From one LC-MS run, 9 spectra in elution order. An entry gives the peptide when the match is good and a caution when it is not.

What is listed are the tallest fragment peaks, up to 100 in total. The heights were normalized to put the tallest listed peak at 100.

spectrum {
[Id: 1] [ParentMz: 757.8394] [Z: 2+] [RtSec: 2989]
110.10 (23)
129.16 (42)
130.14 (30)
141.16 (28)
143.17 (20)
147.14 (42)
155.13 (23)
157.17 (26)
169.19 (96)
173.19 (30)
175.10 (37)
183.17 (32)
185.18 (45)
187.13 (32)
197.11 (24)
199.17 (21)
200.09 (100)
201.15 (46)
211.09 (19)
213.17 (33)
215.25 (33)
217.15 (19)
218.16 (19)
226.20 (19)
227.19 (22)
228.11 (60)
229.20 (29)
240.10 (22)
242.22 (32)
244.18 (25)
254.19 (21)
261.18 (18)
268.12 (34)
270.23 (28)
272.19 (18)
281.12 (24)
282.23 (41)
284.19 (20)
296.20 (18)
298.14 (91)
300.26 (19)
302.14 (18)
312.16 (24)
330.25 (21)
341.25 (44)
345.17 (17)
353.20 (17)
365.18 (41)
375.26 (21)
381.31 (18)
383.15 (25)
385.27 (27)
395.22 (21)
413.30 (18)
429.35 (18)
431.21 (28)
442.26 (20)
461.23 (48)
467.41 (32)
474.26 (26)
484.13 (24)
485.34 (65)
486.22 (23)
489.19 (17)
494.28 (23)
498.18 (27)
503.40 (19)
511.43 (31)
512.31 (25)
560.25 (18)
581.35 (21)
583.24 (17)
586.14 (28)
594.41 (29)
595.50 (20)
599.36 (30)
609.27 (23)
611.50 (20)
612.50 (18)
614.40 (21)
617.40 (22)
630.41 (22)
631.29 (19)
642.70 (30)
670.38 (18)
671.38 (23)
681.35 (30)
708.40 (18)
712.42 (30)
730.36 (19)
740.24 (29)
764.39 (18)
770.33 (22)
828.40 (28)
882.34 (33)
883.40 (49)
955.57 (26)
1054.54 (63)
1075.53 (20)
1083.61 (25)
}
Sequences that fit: no peptide assigned

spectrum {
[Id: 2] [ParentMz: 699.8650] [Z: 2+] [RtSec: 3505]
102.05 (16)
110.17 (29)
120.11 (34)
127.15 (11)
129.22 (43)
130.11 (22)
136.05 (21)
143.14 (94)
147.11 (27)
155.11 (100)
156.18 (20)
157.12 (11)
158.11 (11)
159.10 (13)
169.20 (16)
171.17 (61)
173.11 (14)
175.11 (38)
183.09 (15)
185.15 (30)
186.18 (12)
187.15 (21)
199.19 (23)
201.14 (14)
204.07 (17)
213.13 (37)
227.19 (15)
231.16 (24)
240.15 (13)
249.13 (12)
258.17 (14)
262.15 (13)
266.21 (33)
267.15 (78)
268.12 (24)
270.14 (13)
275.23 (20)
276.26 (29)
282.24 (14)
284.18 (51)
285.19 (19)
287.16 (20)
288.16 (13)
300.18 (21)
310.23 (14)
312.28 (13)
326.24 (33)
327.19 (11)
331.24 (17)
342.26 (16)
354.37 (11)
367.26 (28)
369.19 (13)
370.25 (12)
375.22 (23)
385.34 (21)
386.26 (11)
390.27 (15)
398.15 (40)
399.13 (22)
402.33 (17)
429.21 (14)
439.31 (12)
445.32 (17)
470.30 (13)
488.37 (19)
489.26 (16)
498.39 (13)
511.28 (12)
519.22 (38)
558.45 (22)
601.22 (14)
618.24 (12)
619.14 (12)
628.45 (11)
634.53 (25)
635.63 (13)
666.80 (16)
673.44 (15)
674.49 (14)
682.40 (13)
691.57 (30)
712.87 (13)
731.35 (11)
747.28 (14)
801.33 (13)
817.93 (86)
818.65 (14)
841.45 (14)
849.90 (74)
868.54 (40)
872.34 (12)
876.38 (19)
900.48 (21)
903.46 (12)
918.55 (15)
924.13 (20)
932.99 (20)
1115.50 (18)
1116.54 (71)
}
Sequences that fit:
- WPPEERTTARR (75%)
- anything else (25%)
Interpreted peaks:
  284.18 b2
  398.15 b6 2+
  175.11 y1
  266.21 b2-H2O
  558.45 y9 2+
  1115.50 y9
  402.33 y3
  331.24 y2

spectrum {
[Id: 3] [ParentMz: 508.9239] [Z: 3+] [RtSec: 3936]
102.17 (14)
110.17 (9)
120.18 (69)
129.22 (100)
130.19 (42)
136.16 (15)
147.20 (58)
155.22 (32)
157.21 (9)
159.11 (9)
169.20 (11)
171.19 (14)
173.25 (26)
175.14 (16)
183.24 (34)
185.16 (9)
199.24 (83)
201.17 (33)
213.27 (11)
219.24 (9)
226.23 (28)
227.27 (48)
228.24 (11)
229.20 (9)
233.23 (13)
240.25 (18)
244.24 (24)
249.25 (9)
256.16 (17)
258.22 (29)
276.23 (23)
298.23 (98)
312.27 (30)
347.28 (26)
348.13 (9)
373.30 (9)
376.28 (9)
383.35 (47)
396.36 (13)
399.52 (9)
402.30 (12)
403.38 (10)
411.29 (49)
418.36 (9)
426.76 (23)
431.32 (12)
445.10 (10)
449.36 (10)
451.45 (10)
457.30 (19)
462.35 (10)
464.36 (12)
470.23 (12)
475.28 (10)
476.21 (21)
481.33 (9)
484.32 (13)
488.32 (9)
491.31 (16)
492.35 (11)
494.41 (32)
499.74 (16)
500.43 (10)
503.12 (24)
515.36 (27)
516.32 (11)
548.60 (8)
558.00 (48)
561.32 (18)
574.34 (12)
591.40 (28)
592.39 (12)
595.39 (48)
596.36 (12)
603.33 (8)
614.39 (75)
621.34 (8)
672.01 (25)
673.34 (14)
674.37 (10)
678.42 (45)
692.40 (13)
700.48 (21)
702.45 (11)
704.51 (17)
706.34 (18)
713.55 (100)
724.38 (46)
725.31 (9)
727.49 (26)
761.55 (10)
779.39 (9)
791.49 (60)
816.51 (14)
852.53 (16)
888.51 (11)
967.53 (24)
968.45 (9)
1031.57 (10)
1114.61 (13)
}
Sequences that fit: not identified

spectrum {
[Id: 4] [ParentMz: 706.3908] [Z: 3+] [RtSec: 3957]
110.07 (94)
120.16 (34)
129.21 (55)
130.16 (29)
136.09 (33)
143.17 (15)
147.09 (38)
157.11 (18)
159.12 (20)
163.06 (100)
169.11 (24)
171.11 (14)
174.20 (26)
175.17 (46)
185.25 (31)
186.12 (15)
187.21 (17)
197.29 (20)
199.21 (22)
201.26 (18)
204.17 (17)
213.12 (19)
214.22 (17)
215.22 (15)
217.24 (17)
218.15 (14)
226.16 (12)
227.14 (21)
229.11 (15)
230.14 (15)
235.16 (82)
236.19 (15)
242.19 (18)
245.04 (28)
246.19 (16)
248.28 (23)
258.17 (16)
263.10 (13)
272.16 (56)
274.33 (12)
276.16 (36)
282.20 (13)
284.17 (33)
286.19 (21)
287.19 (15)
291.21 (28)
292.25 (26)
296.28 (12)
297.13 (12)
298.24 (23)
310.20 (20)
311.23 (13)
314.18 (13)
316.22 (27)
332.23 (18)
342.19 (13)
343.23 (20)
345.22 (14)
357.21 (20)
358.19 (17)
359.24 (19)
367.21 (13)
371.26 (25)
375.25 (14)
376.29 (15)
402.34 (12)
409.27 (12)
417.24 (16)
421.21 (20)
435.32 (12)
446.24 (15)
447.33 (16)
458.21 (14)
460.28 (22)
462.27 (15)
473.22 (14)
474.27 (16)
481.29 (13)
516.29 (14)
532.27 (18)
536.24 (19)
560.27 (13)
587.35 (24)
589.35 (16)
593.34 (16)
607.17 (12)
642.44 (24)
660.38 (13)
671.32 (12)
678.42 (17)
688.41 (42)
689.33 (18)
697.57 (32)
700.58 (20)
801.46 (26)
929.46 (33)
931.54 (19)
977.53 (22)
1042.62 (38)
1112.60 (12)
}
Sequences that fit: unknown

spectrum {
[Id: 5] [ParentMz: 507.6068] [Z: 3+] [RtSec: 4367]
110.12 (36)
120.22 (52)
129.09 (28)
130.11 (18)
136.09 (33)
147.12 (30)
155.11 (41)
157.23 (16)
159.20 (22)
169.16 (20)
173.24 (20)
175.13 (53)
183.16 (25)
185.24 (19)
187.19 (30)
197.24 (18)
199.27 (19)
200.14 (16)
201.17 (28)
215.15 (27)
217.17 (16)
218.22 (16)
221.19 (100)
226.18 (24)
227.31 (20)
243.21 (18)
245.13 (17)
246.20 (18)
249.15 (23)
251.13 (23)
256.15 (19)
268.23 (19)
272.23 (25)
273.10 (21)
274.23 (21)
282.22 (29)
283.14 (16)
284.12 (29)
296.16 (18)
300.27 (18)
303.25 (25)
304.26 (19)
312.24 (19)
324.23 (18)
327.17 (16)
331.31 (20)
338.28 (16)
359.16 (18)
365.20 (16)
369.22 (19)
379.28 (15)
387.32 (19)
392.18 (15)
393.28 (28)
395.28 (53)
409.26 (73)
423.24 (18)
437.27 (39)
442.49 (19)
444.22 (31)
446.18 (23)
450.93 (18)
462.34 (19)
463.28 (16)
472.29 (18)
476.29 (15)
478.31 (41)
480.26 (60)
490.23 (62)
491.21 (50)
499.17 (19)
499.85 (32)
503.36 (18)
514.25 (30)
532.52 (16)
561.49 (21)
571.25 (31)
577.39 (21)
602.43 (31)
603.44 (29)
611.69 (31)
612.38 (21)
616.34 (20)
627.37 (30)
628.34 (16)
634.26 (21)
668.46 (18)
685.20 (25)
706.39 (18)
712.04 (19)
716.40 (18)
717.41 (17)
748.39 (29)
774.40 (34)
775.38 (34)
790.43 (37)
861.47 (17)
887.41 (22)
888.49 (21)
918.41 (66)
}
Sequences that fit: unidentified

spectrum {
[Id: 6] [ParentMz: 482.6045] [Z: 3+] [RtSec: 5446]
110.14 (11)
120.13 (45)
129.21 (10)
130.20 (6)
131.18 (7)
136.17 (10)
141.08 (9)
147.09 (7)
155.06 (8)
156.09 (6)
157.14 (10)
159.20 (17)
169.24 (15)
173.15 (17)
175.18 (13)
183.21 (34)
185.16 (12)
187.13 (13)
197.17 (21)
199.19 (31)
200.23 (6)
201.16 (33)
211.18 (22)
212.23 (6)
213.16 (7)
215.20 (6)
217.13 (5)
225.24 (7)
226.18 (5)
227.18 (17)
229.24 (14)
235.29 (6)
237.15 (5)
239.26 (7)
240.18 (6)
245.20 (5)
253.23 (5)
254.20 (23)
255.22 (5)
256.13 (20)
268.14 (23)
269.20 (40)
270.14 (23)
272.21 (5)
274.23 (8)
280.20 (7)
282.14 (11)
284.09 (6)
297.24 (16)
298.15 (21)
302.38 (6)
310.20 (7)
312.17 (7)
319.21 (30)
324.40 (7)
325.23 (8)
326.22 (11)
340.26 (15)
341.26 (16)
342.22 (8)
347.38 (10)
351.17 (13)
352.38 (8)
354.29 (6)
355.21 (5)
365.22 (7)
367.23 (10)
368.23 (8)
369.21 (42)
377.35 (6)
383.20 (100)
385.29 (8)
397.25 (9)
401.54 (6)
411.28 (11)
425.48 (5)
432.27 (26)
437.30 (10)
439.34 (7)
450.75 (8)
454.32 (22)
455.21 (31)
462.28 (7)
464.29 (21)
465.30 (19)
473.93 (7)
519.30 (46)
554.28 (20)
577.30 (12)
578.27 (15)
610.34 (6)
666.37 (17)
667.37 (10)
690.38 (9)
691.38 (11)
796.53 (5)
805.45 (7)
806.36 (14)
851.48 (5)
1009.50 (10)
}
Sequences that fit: no reliable match

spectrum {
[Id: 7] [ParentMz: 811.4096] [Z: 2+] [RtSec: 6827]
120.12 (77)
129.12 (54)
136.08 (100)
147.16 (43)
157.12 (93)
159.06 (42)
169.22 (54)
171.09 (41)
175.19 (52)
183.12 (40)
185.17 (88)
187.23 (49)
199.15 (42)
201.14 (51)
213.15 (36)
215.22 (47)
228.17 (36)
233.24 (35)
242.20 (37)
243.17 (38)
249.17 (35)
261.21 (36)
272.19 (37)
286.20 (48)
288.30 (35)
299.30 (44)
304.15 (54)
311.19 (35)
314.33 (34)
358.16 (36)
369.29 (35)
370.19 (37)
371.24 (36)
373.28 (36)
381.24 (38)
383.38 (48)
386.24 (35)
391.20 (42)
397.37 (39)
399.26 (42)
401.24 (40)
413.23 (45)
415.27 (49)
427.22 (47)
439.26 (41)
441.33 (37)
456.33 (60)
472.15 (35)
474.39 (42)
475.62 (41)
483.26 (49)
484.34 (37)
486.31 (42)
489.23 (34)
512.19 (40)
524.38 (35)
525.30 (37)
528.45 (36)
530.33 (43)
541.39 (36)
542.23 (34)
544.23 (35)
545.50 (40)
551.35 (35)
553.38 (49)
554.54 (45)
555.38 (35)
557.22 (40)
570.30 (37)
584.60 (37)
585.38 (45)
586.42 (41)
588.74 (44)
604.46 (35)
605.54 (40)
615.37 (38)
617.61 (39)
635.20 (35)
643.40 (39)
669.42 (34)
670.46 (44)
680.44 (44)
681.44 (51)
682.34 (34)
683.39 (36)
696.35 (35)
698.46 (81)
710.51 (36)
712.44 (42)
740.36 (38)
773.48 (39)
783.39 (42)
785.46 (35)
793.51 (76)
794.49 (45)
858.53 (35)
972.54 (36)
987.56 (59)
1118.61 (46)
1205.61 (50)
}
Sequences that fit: unknown

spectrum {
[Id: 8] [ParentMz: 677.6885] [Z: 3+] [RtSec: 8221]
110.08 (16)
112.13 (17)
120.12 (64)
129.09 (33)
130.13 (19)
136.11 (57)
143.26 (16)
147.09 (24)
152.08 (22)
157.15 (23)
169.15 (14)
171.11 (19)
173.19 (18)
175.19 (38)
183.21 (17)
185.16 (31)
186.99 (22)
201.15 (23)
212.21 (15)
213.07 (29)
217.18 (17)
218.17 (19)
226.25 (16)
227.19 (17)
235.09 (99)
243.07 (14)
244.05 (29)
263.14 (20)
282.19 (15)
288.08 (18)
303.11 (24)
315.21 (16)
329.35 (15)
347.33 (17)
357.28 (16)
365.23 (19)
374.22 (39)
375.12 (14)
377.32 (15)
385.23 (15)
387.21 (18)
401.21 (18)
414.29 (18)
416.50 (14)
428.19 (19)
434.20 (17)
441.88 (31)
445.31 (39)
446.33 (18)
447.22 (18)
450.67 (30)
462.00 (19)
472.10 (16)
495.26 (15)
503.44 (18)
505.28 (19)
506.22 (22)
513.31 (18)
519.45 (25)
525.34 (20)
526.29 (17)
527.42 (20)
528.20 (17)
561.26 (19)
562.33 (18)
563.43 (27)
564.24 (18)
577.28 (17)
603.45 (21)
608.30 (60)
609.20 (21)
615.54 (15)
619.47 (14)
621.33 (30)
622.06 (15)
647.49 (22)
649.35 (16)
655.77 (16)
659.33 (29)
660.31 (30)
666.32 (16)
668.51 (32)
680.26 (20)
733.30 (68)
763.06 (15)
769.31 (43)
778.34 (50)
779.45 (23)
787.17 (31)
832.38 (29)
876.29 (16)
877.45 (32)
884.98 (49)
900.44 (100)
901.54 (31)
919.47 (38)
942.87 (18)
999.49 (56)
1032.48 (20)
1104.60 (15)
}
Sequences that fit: unknown

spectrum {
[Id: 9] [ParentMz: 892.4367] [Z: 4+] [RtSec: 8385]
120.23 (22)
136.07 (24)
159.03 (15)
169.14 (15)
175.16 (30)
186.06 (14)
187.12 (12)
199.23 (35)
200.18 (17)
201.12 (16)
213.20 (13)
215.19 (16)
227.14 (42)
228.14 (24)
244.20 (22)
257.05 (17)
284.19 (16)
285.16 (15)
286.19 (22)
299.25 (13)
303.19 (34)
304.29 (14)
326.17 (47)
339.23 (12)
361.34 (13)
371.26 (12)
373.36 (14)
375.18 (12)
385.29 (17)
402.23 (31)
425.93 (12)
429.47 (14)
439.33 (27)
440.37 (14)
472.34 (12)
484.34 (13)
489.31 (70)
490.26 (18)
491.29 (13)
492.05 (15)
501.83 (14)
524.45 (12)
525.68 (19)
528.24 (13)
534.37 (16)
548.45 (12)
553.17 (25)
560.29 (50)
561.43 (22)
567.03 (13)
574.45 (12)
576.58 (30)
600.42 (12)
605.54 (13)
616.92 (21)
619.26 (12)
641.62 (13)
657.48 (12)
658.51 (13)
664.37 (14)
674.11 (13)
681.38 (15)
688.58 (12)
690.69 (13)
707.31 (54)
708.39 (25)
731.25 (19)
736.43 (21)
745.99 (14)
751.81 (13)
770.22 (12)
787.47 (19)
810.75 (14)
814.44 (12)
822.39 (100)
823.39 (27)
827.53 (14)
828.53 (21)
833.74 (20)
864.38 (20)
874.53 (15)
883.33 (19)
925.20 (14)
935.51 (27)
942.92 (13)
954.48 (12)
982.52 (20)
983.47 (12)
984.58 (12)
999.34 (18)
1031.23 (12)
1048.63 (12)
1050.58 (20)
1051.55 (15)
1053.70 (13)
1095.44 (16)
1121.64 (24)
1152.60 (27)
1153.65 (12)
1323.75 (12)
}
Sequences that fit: not identified

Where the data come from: Sample conditions: organism: Salmonella enterica serovar Typhimurium; material: cells; medium: M9CA medium with glucose. Enzyme used for proteolysis: trypsin. Which instrument? Orbitrap Fusion Lumos. The fragment scans are low resolution (about ±0.5 m/z).